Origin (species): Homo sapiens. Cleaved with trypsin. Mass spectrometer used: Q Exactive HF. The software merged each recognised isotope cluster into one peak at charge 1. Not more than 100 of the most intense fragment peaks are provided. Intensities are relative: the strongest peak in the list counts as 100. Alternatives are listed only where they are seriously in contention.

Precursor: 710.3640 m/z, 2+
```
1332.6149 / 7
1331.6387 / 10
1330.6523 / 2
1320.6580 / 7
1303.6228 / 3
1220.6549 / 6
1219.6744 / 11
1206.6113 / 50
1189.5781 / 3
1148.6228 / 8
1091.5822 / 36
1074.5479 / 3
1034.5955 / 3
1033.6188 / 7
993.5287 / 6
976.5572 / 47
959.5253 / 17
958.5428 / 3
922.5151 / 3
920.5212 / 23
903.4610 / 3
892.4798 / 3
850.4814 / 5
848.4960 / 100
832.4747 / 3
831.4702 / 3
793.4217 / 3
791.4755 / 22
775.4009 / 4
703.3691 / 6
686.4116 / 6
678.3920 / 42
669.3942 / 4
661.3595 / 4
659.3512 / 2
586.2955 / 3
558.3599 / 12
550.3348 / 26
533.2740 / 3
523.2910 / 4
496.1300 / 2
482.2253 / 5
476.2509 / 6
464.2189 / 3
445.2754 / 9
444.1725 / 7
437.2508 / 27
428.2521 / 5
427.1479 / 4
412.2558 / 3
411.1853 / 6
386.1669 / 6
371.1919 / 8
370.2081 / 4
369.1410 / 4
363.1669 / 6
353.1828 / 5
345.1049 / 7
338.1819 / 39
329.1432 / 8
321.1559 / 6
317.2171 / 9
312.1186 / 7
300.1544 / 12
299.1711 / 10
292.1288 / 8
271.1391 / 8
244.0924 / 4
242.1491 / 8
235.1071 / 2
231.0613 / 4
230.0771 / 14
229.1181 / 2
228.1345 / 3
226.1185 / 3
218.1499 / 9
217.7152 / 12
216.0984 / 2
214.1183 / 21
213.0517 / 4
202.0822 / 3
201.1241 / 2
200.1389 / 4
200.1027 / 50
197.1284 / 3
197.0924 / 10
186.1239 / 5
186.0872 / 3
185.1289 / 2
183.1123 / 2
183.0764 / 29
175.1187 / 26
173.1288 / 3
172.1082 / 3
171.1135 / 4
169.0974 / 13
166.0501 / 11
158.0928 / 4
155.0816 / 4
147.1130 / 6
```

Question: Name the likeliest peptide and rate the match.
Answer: VNDDQGLQLVYR
Match probability: 99%

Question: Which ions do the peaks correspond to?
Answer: 158.0928 is y1-NH3 | 171.1135 is int. GL | 175.1187 is y1 | 186.0872 is int. QG | 186.1239 is a2 | 197.0924 is b2-NH3 | 202.0822 is int. ND-CO | 214.1183 is b2 | 216.0984 is int. DQ-CO | 230.0771 is int. ND | 231.0613 is int. DD | 242.1491 is int. LQ | 244.0924 is int. DQ | 299.1711 is int. QGL | 312.1186 is b3-NH3 | 321.1559 is y2-NH3 | 329.1432 is b3 | 338.1819 is y2 | 345.1049 is int. NDD | 412.2558 is int. GLQL | 427.1479 is b4-NH3 | 437.2508 is y3 | 444.1725 is b4 | 550.3348 is y4 | 661.3595 is y5-NH3 | 678.3920 is y5 | 791.4755 is y6 | 831.4702 is y7-NH3 | 848.4960 is y7 | 959.5253 is y8-NH3 | 976.5572 is y8 | 1074.5479 is y9-NH3 | 1091.5822 is y9 | 1189.5781 is y10-NH3 | 1206.6113 is y10 | 1303.6228 is y11-NH3 | 1320.6580 is y11

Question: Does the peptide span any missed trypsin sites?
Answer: There are none.

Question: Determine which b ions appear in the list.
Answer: b2, b3 and b4.